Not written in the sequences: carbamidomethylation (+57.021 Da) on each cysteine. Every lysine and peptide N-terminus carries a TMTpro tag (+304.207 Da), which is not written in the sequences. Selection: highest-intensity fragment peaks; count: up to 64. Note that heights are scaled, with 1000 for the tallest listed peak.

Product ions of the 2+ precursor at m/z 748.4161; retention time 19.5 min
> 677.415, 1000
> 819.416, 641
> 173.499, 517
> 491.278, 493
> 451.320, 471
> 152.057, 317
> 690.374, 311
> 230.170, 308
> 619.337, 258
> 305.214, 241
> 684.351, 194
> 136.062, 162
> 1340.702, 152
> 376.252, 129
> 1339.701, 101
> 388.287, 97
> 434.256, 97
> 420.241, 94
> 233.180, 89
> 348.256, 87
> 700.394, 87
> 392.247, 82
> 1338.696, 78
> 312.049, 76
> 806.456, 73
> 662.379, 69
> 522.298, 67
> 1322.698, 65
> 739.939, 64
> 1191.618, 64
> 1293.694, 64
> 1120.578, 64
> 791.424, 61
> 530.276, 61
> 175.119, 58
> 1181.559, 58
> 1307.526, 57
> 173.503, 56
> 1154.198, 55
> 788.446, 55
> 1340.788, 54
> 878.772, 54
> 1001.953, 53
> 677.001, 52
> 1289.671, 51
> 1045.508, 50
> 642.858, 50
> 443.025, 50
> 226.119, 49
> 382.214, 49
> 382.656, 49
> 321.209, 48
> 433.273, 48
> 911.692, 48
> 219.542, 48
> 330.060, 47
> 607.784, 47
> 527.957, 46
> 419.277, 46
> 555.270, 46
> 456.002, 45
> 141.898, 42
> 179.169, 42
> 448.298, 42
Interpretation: ADQAEPEK
How sure: very strong
Mods: only the fixed ones
Elemental formula: C52[13C]14H108N12[15N]4O22
Intensity explained: 49%
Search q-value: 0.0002
Stretches of unproven order: P6-E7
Fragment annotation: y3 at 677.42 | b5 at 819.42 | b2 at 491.28 | y1 at 451.32 | b4 at 690.37 | b3 at 619.34 | tag ion at 305.21 | b1 at 376.25 | a1 at 348.26 | y4 at 806.46 | a4 at 662.38 | y7 at 1120.58 | a5 at 791.42 | y4-H2O at 788.45 | b7 at 1045.51

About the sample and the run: Sample origin: Rattus norvegicus. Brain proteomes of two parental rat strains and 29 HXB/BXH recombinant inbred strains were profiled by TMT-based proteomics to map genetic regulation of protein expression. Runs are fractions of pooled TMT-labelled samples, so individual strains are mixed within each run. Conditions of this sample: material: whole brain. Protease used: trypsin. The measurements used Orbitrap Fusion as the mass spectrometer and HCD for fragmentation.